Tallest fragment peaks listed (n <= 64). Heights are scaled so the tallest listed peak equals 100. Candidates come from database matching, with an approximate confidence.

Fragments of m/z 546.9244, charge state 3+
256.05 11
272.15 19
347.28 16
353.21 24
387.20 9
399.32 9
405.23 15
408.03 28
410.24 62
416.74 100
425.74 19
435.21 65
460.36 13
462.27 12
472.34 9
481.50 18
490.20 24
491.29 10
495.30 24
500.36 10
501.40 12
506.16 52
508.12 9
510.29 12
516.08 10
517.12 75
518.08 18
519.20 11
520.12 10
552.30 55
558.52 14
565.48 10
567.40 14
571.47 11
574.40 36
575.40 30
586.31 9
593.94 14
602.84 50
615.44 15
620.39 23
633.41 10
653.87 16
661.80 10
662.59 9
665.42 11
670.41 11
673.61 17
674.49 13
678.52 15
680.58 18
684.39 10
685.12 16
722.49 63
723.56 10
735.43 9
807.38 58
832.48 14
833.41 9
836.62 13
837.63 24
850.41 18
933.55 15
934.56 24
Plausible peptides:
- KWFTDEPDNAYPR 99%
PTMs: none | Theoretical neutral mass: 1637.7474 Da | Mass error: +2.4 ppm | Backbone bonds with an ion: 7 of 12 | Stretches of unproven order: K1-F3, T4-D5, P7-D8, P12-R13
Fragment matches:
256.05 11 ?
272.15 19 y2
347.28 16 ?
353.21 24 ?
387.20 9 ?
399.32 9 ?
405.23 15 ?
408.03 28 ?
410.24 62 ?
416.74 100 y7++
425.74 19 ?
435.21 65 y3
460.36 13 ?
462.27 12 b3
472.34 9 ?
481.50 18 y8++
490.20 24 ?
491.29 10 ?
495.30 24 ?
500.36 10 ?
501.40 12 ?
506.16 52 y4
508.12 9 ?
510.29 12 b8++
516.08 10 ?
517.12 75 ?
518.08 18 ?
519.20 11 ?
520.12 10 ?
552.30 55 ?
558.52 14 ?
565.48 10 ?
567.40 14 b9++
571.47 11 ?
574.40 36 ?
575.40 30 ?
586.31 9 ?
593.94 14 ?
602.84 50 b10++
615.44 15 ?
620.39 23 y5
633.41 10 ?
653.87 16 ?
661.80 10 ?
662.59 9 ?
665.42 11 ?
670.41 11 ?
673.61 17 ?
674.49 13 ?
678.52 15 ?
680.58 18 ?
684.39 10 b11++
685.12 16 ?
722.49 63 ?
723.56 10 ?
735.43 9 ?
807.38 58 b6
832.48 14 ?
833.41 9 ?
836.62 13 ?
837.63 24 ?
850.41 18 ?
933.55 15 ?
934.56 24 ?

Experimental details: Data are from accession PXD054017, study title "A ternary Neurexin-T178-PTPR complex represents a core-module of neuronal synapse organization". Species listed for the study: Mus musculus and Rattus norvegicus. Conditions of this sample: material: brain membrane fraction; treatment: affinity purification with anti-NRX1-3; method: Orbitrap Elite, CID top10. Digestion of the proteins employed trypsin. Fragmentation type: CID. MS2 resolution: low (0.5 m/z tolerance).